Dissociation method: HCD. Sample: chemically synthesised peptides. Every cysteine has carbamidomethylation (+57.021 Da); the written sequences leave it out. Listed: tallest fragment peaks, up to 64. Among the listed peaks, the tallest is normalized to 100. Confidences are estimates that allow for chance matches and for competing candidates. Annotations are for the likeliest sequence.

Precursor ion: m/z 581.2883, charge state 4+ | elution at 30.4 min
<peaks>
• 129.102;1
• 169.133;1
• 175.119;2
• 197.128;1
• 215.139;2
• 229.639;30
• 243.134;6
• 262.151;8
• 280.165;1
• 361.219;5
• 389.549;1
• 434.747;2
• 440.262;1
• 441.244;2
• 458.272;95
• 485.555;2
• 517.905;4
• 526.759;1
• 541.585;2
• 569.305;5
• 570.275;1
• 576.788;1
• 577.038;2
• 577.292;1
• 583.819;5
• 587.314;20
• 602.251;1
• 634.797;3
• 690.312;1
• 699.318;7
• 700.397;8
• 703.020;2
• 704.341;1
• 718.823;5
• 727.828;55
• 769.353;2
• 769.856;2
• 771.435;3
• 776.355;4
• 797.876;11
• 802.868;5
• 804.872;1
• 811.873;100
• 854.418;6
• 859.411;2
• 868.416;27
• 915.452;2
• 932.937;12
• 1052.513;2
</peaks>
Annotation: internal PV-CO = 169.133, y1 = 175.119, internal PV = 197.128, internal LE-CO = 215.139, y4^2 = 229.639, internal LE = 243.134, y2 = 262.151, y3 = 361.219, y8^2 = 434.747, y4-H2O = 440.262, y4-NH3 = 441.244, y4 = 458.272, b13^3 = 485.555, b14^3 = 517.905, b9^2 = 526.759, b15^3 = 541.585, y5-H2O = 569.305, b10^2 = 570.275, precursor-H2O^4 = 576.788, precursor-H2O^4 M+1 = 577.038, precursor-H2O^4 M+2 = 577.292, y5 = 587.314, b5 = 602.251, b11^2 = 634.797, b12-H2O^2 = 690.312, b12^2 = 699.318, y6 = 700.397, y19^3 = 703.020, y13^2 = 704.341, b13-H2O^2 = 718.823, b13^2 = 727.828, y7 = 771.435, b14^2 = 776.355, b15-H2O^2 = 802.868, b15^2 = 811.873, b16-H2O^2 = 859.411, b16^2 = 868.416, b8 = 915.452, b17^2 = 932.937, b9 = 1052.513
Sequence: SQRDDLSLHSEEGPALEPVSR
Est. probability: 0.99
Lower-ranked matches: none in contention
PTMs: none | Molecular formula: C96H156N30O37 | Theoretical neutral mass: 2321.1248 Da | Neutral mass: 2321.124 Da | Order not fixed by the main ion series: S1-Q2, R3-D5, L6-L8